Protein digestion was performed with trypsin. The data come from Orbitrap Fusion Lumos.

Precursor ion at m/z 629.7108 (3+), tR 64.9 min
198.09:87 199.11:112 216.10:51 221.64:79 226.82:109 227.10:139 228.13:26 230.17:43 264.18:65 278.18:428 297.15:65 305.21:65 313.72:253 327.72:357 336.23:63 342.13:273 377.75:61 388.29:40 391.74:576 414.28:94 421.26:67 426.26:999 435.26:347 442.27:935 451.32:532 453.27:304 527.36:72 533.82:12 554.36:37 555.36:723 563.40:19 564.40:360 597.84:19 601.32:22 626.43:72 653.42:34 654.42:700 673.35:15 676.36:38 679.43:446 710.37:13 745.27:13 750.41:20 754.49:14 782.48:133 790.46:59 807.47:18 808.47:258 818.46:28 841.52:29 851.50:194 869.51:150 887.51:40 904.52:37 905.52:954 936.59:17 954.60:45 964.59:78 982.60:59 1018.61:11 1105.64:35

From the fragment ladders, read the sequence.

The neutral mass calculated from the precursor m/z 629.7108 and charge 3+ is 1886.111 Da.

The y ions, taken from the C-terminus, build up from water plus a proton (19.018):
y1 451.32: +432.30 = K(+304.21)
y2 564.40: +113.08 = L/I
y3 679.43: +115.03 = D
y4 808.47: +129.04 = E
y5 905.52: +97.05 = P
y6 1018.61: +113.09 = L/I
y7 1105.64: +87.03 = S
Difference between MH+ and the last y ion: 781.48 = an unread stretch

The b-ion series, read from the N-terminus, with a start of 1.007 (one proton):
b1 442.27: +441.26 = H with the terminal +304.21
b2 555.36: +113.09 = L/I
b3 654.42: +99.06 = V
b4 782.48: +128.06 = Q
b5 869.51: +87.03 = S
b6 982.60: +113.09 = L/I

The matching sequence is (+304.21)-HLVQSLPEDLK(+304.21), which has a calculated mass of 1886.112 Da. These steps cannot tell L from I.

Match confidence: 99%
Peak annotations: 198.09 -> int(QS-H2O), 199.11 -> int(PE-CO), 216.10 -> int(QS), 221.64 -> b1(2+), 227.10 -> int(PE), 228.13 -> int(VQ), 278.18 -> b2(2+), 305.21 -> cleaved tag, 327.72 -> b3(2+), 342.13 -> int(PED), 391.74 -> b4(2+), 414.28 -> a1, 426.26 -> b5-H2O(2+), 435.26 -> b5(2+), 442.27 -> b1, 451.32 -> y1, 453.27 -> y5(2+), 527.36 -> a2, 555.36 -> b2, 564.40 -> y2, 626.43 -> a3, 654.42 -> b3, 679.43 -> y3, 754.49 -> a4, 782.48 -> b4, 790.46 -> y4-H2O, 808.47 -> y4, 841.52 -> a5, 851.50 -> b5-H2O, 869.51 -> b5, 887.51 -> y5-H2O, 905.52 -> y5, 954.60 -> a6, 964.59 -> b6-H2O, 982.60 -> b6, 1018.61 -> y6, 1105.64 -> y7